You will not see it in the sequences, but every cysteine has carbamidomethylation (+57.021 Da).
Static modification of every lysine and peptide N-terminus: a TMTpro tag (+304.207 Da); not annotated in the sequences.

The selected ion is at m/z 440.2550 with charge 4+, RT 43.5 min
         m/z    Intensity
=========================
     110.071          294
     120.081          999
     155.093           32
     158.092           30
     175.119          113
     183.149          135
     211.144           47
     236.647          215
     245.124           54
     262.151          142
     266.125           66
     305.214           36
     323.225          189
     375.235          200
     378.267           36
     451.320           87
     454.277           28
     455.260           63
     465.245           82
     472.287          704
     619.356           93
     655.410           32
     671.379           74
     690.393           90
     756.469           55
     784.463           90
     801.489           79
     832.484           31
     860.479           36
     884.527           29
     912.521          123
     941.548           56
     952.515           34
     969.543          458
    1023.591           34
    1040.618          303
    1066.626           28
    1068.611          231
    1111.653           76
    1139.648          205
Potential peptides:
- HQTLQGVAFPISR 0.99
Modified residues: only the fixed ones | Error: +0.0 ppm | Explained intensity: 87% | Bonds covered: 10 of 12 | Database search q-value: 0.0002 | Protein match: Twinfilin-1 (Twf1, Q5RJR2) | Protein's organism: Rattus norvegicus | Observed mass: 1756.991 Da
What each peak is:
ion	m/z
imm(F)	120.081
y4	472.287
b6	969.543
a7	1040.618
imm(H)	110.071
b7	1068.611
y4^2	236.647
b8	1139.648
y3	375.235
y2	262.151
internal PI-CO	183.149
b5	912.521
y1	175.119
y5	619.356
b4	784.463
y6	690.393
a8	1111.653
b3	671.379
y4-NH3	455.260
a6	941.548
a4	756.469
y2-NH3	245.124
internal PI	211.144
tag ion	305.214
b6-NH3	952.515
y1-NH3	158.092
a5	884.527
y4-H2O	454.277

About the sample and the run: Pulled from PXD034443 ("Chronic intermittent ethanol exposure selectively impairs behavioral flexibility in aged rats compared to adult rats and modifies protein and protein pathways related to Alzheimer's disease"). Organism: Rattus norvegicus. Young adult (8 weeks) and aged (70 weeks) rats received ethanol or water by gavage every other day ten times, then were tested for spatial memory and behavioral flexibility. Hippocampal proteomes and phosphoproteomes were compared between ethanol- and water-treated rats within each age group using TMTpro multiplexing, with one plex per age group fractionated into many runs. Sample conditions: material: hippocampus; time: aged (70 weeks old at start); tmt mix: ethanol gavage and water gavage rats; fraction: 11. The proteins were cleaved with trypsin. Recorded on Q Exactive HF.